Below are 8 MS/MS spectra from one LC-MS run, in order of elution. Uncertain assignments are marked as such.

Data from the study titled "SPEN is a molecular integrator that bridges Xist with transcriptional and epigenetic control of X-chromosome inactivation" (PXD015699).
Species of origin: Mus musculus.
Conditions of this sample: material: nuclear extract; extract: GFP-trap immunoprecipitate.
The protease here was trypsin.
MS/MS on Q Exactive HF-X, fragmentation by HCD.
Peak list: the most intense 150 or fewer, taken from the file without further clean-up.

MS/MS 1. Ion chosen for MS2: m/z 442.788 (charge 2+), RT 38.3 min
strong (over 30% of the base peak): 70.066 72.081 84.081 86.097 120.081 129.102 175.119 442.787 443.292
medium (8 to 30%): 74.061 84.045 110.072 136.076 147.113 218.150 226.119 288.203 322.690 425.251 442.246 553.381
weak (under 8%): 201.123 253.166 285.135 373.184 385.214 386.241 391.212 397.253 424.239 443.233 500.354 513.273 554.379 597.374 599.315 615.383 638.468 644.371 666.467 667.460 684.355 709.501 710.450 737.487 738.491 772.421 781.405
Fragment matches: 175.119 -> y(1), 288.203 -> y(2), 500.354 -> y(4), 615.383 -> y(5), 386.241 -> y(6)++, 385.214 -> b(3), 597.374 -> b(5), 710.450 -> b(6), 253.166 -> b(2)-NH3, 442.787 -> precursor++, 72.081 -> V immonium, 86.097 -> L/I immonium, 443.292 -> precursor++ iso1
Peptide call: LRDLVLR
Probability: 80%
Other possibilities: LRDLVIR (15%)

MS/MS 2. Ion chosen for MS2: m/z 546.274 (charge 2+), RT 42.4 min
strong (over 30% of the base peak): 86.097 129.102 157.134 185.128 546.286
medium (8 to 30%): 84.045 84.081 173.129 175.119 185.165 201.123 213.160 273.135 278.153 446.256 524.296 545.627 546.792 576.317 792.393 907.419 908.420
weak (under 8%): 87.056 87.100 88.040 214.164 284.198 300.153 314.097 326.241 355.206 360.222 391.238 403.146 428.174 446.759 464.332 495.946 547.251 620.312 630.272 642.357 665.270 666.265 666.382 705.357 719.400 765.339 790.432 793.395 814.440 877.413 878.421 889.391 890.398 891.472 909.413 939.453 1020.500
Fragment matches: 278.153 -> y(2), 391.238 -> y(3), 576.317 -> y(5), 705.357 -> y(6), 792.393 -> y(7), 907.419 -> y(8), 1020.500 -> y(9), 185.128 -> b(2), 300.153 -> b(3), 129.102 -> y(1)-H2O, 157.134 -> a(2), 403.146 -> internal DSEA, 84.045 -> E-H2O immonium, 84.081 -> K-NH3 immonium, 86.097 -> L/I immonium, 87.056 -> N immonium, 88.040 -> D immonium, 87.100 -> L/I immonium iso1, 793.395 -> y(7) iso1, 908.420 -> y(8) iso1
Peptide call: ALDSEANIMK
Probability: 99%

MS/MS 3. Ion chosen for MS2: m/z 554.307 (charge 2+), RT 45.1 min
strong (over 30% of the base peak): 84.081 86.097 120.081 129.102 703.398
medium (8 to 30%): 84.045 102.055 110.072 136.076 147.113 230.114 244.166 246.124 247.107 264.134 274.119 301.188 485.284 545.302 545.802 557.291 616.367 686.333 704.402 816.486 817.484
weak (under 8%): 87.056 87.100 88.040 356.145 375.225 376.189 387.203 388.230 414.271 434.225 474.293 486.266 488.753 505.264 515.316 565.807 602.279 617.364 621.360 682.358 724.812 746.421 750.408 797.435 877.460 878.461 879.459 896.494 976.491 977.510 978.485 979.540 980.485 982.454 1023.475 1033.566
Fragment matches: 147.113 -> y(1), 244.166 -> y(2), 301.188 -> y(3), 414.271 -> y(4), 515.316 -> y(5), 616.367 -> y(6), 703.398 -> y(7), 816.486 -> y(8), 979.540 -> y(9), 129.102 -> y(1)-H2O, 274.119 -> b(2)-H2O, 387.203 -> b(3)-H2O, 264.134 -> a(2), 545.302 -> precursor-H2O++, 84.045 -> Q-NH3 immonium, 84.081 -> K-NH3 immonium, 86.097 -> L/I immonium, 136.076 -> Y immonium, 87.100 -> L/I immonium iso1, 545.802 -> precursor-H2O++ iso1, 617.364 -> y(6) iso1, 704.402 -> y(7) iso1, 817.484 -> y(8) iso1
Peptide call: QYLSTTLGPK
Probability: 99%

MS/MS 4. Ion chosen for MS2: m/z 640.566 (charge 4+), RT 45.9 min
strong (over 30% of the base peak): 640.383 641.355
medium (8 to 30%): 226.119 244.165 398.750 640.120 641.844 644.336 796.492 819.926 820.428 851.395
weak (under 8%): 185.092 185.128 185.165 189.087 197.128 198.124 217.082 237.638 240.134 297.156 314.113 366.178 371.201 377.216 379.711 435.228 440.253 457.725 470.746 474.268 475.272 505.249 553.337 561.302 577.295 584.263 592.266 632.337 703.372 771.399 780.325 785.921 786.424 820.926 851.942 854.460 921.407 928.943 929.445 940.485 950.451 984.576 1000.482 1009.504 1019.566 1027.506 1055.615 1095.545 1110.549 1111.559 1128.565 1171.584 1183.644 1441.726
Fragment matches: 377.216 -> y(3), 474.268 -> y(4), 237.638 -> y(4)++, 561.302 -> y(5), 632.337 -> y(6), 703.372 -> y(7), 1171.584 -> y(11), 771.399 -> y(14)++, 819.926 -> y(15)++, 921.407 -> b(8), 928.943 -> b(16)++, 577.295 -> y(11)-H2O++, 475.272 -> y(4) iso1, 820.428 -> y(15)++ iso1, 820.926 -> y(15)++ iso2, 929.445 -> b(16)++ iso1
Peptide call: TRSWESSSPVDRPELEAASPTTR
Probability: 90%

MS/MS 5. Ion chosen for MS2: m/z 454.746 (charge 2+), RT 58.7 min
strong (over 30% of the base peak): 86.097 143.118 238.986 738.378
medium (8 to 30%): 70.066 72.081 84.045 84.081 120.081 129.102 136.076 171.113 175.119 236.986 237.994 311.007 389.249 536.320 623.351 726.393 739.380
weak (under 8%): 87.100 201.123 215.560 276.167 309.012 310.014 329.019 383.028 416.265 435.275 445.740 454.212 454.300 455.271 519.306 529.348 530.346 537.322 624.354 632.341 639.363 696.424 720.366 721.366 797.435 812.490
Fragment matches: 175.119 -> y(1), 276.167 -> y(2), 389.249 -> y(3), 536.320 -> y(4), 623.351 -> y(5), 738.378 -> y(6), 171.113 -> b(2), 720.366 -> y(6)-H2O, 143.118 -> a(2), 445.740 -> precursor-H2O++, 86.097 -> L/I immonium, 120.081 -> F immonium, 87.100 -> L/I immonium iso1, 537.322 -> y(4) iso1, 624.354 -> y(5) iso1, 721.366 -> y(6)-H2O iso1, 739.380 -> y(6) iso1
Peptide call: GLDSFLTR
Probability: 99%

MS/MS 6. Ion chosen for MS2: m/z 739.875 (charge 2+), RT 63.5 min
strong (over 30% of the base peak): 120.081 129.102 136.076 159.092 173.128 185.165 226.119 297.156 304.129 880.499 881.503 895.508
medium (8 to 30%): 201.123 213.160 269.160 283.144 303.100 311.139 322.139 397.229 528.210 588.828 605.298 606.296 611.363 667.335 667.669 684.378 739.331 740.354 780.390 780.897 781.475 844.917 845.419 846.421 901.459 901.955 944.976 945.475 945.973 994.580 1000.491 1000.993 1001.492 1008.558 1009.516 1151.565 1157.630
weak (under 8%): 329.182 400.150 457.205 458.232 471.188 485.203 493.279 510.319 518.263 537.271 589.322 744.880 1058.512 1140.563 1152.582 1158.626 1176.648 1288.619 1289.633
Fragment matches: 684.378 -> y(8), 880.499 -> y(10), 1008.558 -> y(12), 1176.648 -> y(14), 588.828 -> y(14)++, 303.100 -> b(2), 400.150 -> b(3), 471.188 -> b(4), 528.210 -> b(5), 881.503 -> y(10) iso1
Peptide call: (ac)-MEPAGAPVPAGAAAAR
Probability: 90%

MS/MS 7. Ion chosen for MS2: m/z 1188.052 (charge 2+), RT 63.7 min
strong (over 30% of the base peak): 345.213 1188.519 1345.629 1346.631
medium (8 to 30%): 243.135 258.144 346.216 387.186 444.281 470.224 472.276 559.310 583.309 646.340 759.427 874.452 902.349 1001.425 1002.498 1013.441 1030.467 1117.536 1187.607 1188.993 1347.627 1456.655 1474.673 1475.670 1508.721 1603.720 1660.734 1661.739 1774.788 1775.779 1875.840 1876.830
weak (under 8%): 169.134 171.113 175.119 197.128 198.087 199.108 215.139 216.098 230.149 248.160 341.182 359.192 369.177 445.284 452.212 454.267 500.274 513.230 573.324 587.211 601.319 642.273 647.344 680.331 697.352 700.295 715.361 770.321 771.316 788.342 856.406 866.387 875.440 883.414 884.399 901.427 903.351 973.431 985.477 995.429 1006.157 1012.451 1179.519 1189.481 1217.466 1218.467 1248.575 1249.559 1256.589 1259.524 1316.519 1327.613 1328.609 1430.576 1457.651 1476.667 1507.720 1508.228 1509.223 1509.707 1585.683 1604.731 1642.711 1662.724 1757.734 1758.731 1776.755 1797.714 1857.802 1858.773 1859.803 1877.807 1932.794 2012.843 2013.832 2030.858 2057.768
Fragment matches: 248.160 -> y(2), 345.213 -> y(3), 444.281 -> y(4), 559.310 -> y(5), 646.340 -> y(6), 759.427 -> y(7), 874.452 -> y(8), 1117.536 -> y(10), 1248.575 -> y(11), 1345.629 -> y(12), 1474.673 -> y(13), 1603.720 -> y(14), 1660.734 -> y(15), 1774.788 -> y(16), 1875.840 -> y(17), 243.135 -> b(2), 387.186 -> b(4), 500.274 -> b(5), 601.319 -> b(6), 715.361 -> b(7), 901.427 -> b(9), 1030.467 -> b(10), 230.149 -> y(2)-H2O, 985.477 -> y(9)-NH3, 1327.613 -> y(12)-H2O, 1456.655 -> y(13)-H2O, 1642.711 -> y(15)-H2O, 1857.802 -> y(17)-H2O, 369.177 -> b(4)-H2O, 583.309 -> b(6)-H2O, 697.352 -> b(7)-H2O, 883.414 -> b(9)-H2O, 884.399 -> b(9)-NH3, 1012.451 -> b(10)-H2O, 1013.441 -> b(10)-NH3, 215.139 -> a(2), 359.192 -> a(4), 472.276 -> a(5), 573.324 -> a(6), 169.134 -> internal VP-CO, 171.113 -> internal GL, 197.128 -> internal VP, 198.087 -> internal TN-H2O, 199.108 -> internal PT, 216.098 -> internal TN, 258.144 -> internal SGL, 587.211 -> internal PMDQD, 700.295 -> internal PMDQDL, 346.216 -> y(3) iso1, 445.284 -> y(4) iso1, 647.344 -> y(6) iso1, 1328.609 -> y(12)-H2O iso1, 1346.631 -> y(12) iso1, 1347.627 -> y(12) iso2, 1457.651 -> y(13)-H2O iso1, 1475.670 -> y(13) iso1, 1476.667 -> y(13) iso2, 1604.731 -> y(14) iso1, 1661.739 -> y(15) iso1, 1775.779 -> y(16) iso1, 1876.830 -> y(17) iso1
Peptide call: LESGLTNGEEPMDQDLSDVPTK
Probability: 99%

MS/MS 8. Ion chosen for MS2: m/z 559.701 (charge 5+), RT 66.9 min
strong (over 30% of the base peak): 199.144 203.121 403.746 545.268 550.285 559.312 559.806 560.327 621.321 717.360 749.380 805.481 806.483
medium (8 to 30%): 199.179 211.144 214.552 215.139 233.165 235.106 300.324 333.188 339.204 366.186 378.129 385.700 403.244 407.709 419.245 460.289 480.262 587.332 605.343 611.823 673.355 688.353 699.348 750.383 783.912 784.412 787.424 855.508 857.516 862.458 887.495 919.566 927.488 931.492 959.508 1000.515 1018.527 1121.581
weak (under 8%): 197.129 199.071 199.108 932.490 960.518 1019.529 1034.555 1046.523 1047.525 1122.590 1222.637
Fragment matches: 333.188 -> y(3), 545.268 -> y(5), 673.355 -> y(6), 887.495 -> y(8), 1034.555 -> y(9), 1121.581 -> y(10), 1222.637 -> y(11), 611.823 -> y(11)++, 783.912 -> y(15)++, 211.144 -> b(2), 419.245 -> b(4), 605.343 -> b(6), 931.492 -> b(10), 1018.527 -> b(11), 688.353 -> y(13)-NH3++, 959.508 -> y(19)-NH3++, 587.332 -> b(6)-H2O, 1000.515 -> b(11)-H2O, 784.412 -> y(15)++ iso1, 932.490 -> b(10) iso1, 1019.529 -> b(11) iso1, 1122.590 -> y(10) iso1
Peptide call: LPHASVPSAASPLSSGLTSFTLKPDGTR
Probability: 90%